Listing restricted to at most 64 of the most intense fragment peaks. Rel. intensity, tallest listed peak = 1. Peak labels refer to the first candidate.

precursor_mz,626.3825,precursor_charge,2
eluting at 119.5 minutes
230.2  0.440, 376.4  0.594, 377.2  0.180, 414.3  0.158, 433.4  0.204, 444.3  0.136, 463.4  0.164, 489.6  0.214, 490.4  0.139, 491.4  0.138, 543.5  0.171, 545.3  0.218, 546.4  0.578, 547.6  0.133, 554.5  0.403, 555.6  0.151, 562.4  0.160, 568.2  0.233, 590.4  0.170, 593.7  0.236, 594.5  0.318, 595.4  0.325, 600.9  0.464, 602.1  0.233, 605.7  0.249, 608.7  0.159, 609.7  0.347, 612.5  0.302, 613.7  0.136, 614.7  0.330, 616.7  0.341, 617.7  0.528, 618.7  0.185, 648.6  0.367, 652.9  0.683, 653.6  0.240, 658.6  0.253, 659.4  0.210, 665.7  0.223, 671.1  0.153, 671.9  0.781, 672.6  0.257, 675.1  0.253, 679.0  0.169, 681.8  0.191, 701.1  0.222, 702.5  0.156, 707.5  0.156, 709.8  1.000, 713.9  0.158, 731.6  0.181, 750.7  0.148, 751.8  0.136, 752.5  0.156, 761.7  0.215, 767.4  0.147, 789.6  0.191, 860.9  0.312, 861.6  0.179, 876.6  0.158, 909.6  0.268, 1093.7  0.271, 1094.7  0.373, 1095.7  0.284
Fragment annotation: 376.4 y(1); 463.4 y(2); 594.5 y(3); 707.5 y(4); 414.3 b(2); 545.3 b(3); 658.6 b(4); 789.6 b(5); 876.6 b(6); 617.7 precursor-H2O++; 377.2 y(1) M+1
Shortlist:
#1 (+229.16)-ALMLMSK(+229.16), probable
Modifications: a TMT 6/10/11-plex tag on the N-terminus and a TMT 6/10/11-plex tag on K7; Monoisotopic mass: 1250.7496 Da; Precursor mass error: +0.7 ppm; Share of listed intensity explained: 17%; Bonds covered: 5 of 6; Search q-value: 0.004; Residues the ladder does not order: A1-L2

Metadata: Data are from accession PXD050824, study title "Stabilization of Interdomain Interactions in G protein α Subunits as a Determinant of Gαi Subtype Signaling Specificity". Organism(s): Homo sapiens. Proximity-labeling proteomics compared the interaction partners of the closely related G protein subunits Gαi1 and Gαi2 to explain why Gαi1 engages targets such as PDZ-RhoGEF more strongly. Labeled proteins were digested on bead, multiplexed with TMT 11-plex and fractionated, so each run mixes all conditions. Digestion of the proteins employed trypsin. Instrument: Orbitrap Fusion, CID. Fragment tolerance: 0.5 m/z.